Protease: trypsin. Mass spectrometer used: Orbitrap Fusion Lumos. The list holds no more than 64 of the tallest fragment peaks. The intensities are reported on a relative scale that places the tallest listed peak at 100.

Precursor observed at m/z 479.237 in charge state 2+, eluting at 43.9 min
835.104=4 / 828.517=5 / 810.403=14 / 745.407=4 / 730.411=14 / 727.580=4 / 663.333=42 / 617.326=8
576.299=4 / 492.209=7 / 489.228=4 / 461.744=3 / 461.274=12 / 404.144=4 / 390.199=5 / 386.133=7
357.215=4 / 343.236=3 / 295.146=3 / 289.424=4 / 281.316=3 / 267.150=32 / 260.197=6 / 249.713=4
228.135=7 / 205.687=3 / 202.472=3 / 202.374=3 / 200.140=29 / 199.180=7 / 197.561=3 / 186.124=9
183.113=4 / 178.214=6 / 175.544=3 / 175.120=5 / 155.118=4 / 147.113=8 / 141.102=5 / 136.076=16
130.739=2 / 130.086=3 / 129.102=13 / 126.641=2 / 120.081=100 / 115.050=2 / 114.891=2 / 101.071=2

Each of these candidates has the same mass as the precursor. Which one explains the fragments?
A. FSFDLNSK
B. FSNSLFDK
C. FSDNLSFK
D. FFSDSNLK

The peptide is FFSDSNLK (D). The b and y ions that match come to 4 for A, 2 for B, 2 for C and 7 for D.

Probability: 99%
Peak identities:
120.081,imm(F)
663.333,y6
267.150,a2
200.140,internal-NL-CO
810.403,y7
129.102,y1-H2O
461.274,y4
147.113,y1
228.135,internal-NL
260.197,y2
357.215,y3-NH3
576.299,y5
404.144,internal-SDSN
295.146,b2
130.086,y1-NH3